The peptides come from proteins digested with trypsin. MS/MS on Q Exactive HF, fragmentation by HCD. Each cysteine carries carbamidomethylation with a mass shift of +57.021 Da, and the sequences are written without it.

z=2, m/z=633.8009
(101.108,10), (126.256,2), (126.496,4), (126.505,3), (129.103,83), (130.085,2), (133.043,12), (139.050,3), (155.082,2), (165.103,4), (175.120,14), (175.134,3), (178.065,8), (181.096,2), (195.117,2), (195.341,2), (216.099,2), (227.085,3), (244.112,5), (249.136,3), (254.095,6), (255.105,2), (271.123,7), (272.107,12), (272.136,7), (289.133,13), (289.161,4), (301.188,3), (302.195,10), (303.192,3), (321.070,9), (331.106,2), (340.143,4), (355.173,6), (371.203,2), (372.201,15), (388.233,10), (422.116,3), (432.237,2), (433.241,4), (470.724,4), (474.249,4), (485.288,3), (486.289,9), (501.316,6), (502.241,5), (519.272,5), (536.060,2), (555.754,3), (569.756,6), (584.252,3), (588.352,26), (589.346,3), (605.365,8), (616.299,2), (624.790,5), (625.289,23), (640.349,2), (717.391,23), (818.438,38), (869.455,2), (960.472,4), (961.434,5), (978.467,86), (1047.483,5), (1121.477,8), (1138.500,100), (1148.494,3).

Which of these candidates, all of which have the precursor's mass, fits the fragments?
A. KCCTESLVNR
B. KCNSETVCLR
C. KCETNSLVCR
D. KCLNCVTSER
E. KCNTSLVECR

A
The number of matched b and y ions is 11 for A, 5 for B, 5 for C, 5 for D and 5 for E.

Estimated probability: 99%
Annotation:
175.120	y1
289.161	y2
388.233	y3
501.316	y4
588.352	y5
717.391	y6
818.438	y7
978.467	y8
1138.500	y9
569.756	y9^2
289.133	b2
272.136	y2-17
371.203	y3-17
961.434	y8-17
1121.477	y9-17
271.123	b2-18
272.107	b2-17
101.108	a1
624.790	p-18^2
625.289	p-17^2
321.070	internal CC
422.116	internal CCT
133.043	imm. C(cam)